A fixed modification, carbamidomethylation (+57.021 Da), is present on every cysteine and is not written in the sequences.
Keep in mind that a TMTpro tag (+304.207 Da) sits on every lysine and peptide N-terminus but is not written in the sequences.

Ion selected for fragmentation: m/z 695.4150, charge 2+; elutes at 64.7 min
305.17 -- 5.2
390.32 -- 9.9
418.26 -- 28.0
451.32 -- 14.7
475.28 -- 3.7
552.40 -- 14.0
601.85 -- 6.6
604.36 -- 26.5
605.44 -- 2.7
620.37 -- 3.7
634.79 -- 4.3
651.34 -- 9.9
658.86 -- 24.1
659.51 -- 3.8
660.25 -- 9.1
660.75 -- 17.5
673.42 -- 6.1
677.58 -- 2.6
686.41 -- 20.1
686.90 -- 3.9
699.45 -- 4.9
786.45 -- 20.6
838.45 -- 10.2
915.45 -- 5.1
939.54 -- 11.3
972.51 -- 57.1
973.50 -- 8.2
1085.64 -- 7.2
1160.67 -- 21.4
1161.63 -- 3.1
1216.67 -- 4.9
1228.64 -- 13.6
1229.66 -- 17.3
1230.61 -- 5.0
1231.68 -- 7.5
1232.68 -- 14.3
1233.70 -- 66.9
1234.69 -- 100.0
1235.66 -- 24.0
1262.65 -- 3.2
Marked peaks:
mz,ion
390.32,a1
418.26,b1
451.32,y1
475.28,b2
552.40,y2
604.36,b3
605.44,b3 M+1
673.42,b4-18
686.41,p-18^2
699.45,y3
786.45,y4
838.45,b5
915.45,y5
939.54,b6
972.51,y6
973.50,y6 M+1
Top candidate: IGESFTK
Confidence: very high, 99%
Modifications: only the fixed ones; Calculated monoisotopic mass: 1388.8161 Da; Precursor error: -0.4 ppm; Matched intensity: 39%; Bonds covered: 6 of 6; Organism: Streptomyces formicae; Neutral mass: 1388.815 Da; Stretches of unproven order: none

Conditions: The sample is from Streptomyces formicae. Sample details: material: whole-cell biomass; medium: SFM agar; time: 5 days growth. Proteolysis: trypsin. The instrument in this experiment was Orbitrap Eclipse; ions were fragmented by CID. MS2 resolution: low (0.5 m/z tolerance).